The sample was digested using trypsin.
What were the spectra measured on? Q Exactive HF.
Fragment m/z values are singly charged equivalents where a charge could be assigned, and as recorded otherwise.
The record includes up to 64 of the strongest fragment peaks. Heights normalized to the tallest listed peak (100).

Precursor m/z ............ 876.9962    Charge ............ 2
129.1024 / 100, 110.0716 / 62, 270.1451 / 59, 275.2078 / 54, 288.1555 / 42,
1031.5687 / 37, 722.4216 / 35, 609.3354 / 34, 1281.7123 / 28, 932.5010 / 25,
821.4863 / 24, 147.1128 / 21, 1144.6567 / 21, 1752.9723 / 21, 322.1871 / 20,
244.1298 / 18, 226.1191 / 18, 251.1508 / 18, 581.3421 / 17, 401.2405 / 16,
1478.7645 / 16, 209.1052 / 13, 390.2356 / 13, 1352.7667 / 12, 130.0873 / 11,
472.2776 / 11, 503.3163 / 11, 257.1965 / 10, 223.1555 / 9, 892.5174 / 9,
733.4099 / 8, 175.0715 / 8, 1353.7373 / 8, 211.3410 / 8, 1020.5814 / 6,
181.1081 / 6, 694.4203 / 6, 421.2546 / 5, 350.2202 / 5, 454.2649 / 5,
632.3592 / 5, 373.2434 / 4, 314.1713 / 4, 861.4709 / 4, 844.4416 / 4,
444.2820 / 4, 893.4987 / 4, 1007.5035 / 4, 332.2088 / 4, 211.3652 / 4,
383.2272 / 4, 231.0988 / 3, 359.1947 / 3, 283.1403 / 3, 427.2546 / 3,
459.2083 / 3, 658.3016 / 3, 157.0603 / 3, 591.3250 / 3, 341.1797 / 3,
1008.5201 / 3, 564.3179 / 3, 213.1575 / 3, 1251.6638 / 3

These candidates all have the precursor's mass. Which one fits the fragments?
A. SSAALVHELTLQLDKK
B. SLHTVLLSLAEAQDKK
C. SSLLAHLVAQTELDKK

Select C (SSLLAHLVAQTELDKK). Looking at matched b and y ions, we get 6 for A, 4 for B and 22 for C.

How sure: 99%
Fragment assignments: 110.0716 [imm H], 129.1024 [y1-H2O], 130.0873 [y1-NH3], 147.1128 [y1], 157.0603 [b2-H2O], 175.0715 [b2], 181.1081 [int AH-CO], 209.1052 [int AH], 213.1575 [int LV], 223.1555 [int HL-CO], 231.0988 [int TE], 244.1298 [int DK], 251.1508 [int HL], 257.1965 [y2-H2O], 270.1451 [b3-H2O], 275.2078 [y2], 288.1555 [b3], 322.1871 [int LAH], 350.2202 [int HLV], 373.2434 [a4], 383.2272 [b4-H2O], 390.2356 [y3], 401.2405 [b4], 421.2546 [int AHLV], 444.2820 [a5], 454.2649 [b5-H2O], 459.2083 [int TELD], 472.2776 [b5], 503.3163 [y4], 564.3179 [y10-NH3^2], 581.3421 [a6], 591.3250 [b6-H2O], 609.3354 [b6], 632.3592 [y5], 694.4203 [a7], 722.4216 [b7], 733.4099 [y6], 821.4863 [b8], 844.4416 [y7-NH3], 861.4709 [y7], 892.5174 [b9], 932.5010 [y8], 1020.5814 [b10], 1031.5687 [y9], 1144.6567 [y10], 1281.7123 [y11], 1352.7667 [y12], 1478.7645 [b14]